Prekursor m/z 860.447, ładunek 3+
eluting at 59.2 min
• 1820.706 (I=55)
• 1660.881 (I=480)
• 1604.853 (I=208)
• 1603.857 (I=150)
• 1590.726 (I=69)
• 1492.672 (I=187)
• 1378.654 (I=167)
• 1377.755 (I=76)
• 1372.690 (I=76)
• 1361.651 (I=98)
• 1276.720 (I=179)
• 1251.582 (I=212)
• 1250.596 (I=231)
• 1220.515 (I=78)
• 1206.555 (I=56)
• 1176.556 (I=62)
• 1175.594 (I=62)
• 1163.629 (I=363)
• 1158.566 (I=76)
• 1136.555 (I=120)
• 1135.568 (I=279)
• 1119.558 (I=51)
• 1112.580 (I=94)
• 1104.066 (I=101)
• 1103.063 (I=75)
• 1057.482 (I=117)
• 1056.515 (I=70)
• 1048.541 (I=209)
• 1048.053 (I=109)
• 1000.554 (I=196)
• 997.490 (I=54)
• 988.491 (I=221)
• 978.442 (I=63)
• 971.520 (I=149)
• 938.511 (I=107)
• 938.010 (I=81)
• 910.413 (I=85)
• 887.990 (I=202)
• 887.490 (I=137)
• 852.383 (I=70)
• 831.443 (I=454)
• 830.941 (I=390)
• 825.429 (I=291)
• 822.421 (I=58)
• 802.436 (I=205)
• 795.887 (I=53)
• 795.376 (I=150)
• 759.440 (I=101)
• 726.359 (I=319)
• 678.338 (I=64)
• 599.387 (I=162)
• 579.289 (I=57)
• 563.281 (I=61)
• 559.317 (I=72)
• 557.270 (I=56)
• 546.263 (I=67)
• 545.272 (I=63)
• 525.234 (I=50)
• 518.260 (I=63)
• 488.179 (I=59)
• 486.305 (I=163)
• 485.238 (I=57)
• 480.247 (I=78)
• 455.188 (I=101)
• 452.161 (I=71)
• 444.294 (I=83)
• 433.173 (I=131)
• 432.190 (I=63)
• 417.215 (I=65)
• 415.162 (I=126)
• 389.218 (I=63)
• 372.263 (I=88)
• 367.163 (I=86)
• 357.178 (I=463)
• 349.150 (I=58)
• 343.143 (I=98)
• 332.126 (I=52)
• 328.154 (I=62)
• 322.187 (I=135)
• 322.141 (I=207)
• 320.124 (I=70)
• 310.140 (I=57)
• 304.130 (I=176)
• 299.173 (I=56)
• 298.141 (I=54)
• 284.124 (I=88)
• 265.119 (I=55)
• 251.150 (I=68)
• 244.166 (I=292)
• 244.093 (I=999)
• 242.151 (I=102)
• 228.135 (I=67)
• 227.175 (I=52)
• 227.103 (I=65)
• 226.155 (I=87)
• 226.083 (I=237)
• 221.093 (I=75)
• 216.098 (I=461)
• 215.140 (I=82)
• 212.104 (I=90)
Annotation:
* 244.166 = y2 +PK
* 372.263 = y3 +K
* 486.305 = y4 +N
* 599.387 = y5 +I
* 1163.629 = y9
* 1276.720 = y10 +I
* 1377.755 = y11 +T
* 1603.857 = y13 +PE
* 802.436 = y13²⁺
* 1660.881 = y14 +G
* 830.941 = y14²⁺
* 887.490 = y15²⁺ +I
* 938.010 = y16²⁺ +T
* 1048.053 = y18²⁺ +GY
* 244.093 = b2 +NE
* 357.178 = b3 +I
* 485.238 = b4 +Q
* 226.155 = y2-H2O
* 226.083 = b2-H2O
* 525.234 = b5-NH3
* 1056.515 = b10-NH3
* 216.098 = a2
* 215.140 = TI internal
* 221.093 = GY internal
* 227.103 = PE internal
* 227.175 = LI internal
* 228.135 = IN internal
* 242.151 = IQ internal
* 265.119 = YT internal
* 284.124 = GPE internal
* 299.173 = IQG internal
* 304.130 = GYT-H2O internal
* 310.140 = PET-H2O internal
* 322.141 = GYT internal
* 328.154 = PET internal
* 349.150 = QGY internal
* 452.161 = YC(+57.02)Q internal
* 831.443 = y14²⁺ M+1
* 887.990 = y15²⁺ M+1
* 938.511 = y16²⁺ M+1
* 1604.853 = y13 M+1
Peptide candidates:
  NEIQGYTIGPETIYC(+57.02)QLINKPK (prob. 99%)
Mods: carbamidomethylation on C15; Chemical formula: C115H183N29O36S; Matched intensity: 55%; Bonds covered: 14 of 21; Organism: Galleria mellonella

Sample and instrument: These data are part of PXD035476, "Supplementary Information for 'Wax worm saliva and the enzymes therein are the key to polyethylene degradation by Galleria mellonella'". The sample comes from Galleria mellonella. The study asks whether wax worm (Galleria mellonella larva) saliva and its enzymes oxidize and depolymerize polyethylene. Saliva proteins were profiled by shotgun proteomics, and fractions from size exclusion and ion exchange chromatography were analysed to narrow down candidate oxidases. Sample conditions: material: saliva; time: larva; medium: beeswax. The sample was digested using trypsin. Tandem mass spectra were obtained on Q Exactive HF.